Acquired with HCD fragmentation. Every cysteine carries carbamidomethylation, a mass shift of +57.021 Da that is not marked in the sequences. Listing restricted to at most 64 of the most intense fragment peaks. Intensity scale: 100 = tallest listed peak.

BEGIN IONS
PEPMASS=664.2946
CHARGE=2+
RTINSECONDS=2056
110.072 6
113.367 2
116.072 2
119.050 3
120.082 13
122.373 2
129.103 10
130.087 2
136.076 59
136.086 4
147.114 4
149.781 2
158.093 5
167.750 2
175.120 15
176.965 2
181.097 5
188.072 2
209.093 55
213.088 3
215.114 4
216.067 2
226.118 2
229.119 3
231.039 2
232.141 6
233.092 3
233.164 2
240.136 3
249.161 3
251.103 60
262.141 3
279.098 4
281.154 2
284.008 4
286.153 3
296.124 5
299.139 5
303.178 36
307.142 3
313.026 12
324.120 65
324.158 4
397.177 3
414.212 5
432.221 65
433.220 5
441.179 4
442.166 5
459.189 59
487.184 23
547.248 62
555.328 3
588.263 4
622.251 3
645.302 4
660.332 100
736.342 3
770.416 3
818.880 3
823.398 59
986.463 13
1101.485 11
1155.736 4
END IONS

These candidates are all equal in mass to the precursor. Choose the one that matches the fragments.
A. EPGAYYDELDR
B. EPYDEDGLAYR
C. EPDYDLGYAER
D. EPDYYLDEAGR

D: EPDYYLDEAGR. How many b and y ions match? 3 for A, 3 for B, 4 for C and 9 for D.

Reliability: almost certain
Annotation: 175.120: y1, 232.141: y2, 303.178: y3, 432.221: y4, 547.248: y5, 660.332: y6, 823.398: y7, 986.463: y8, 1101.485: y9, 158.093: y1-17, 215.114: y2-17, 286.153: y3-17, 414.212: y4-18, 209.093: b2-18, 324.120: b3-18, 487.184: b4-18, 213.088: PD internal, 229.119: LD internal, 251.103: DY-28 internal, 279.098: DY internal, 136.076: imm(Y)